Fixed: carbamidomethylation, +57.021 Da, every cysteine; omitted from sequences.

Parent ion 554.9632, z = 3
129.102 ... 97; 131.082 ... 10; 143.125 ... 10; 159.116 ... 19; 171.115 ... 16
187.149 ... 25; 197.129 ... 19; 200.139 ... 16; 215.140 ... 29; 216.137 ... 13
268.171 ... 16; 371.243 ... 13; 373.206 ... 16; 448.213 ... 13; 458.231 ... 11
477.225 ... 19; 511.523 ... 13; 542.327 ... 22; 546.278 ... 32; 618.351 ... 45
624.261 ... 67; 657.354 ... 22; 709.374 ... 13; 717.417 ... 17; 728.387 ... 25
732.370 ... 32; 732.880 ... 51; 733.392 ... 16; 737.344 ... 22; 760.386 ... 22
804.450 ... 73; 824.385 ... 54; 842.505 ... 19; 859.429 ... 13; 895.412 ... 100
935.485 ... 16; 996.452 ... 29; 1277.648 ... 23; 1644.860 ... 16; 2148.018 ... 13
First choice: AKSVGVDAMSVDDLKK (99%)
Molecular formula: C70H123N19O25S
Intensity explained: 37%
Order taken from the database: A1-K2, S3-V4, G5-V6, D12-K16
Assigned peaks:
| m/z | ion |
|---|---|
| 129.102 | y1-18 |
| 200.139 | b2 |
| 542.327 | b6 |
| 618.351 | y5 |
| 657.354 | b7 |
| 717.417 | y6 |
| 728.387 | b8 |
| 732.370 | y14^2+ |
| 804.450 | y7 |
| 859.429 | b9 |
| 935.485 | y8 |
| 1277.648 | y12 |

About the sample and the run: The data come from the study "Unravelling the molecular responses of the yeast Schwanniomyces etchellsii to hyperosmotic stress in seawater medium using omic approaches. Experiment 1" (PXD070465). Sample conditions: organism: Schwanniomyces etchellsii; strain: CECT 11406; material: yeast cells. The digest was prepared with trypsin. Acquisition instrument: TripleTOF 6600+.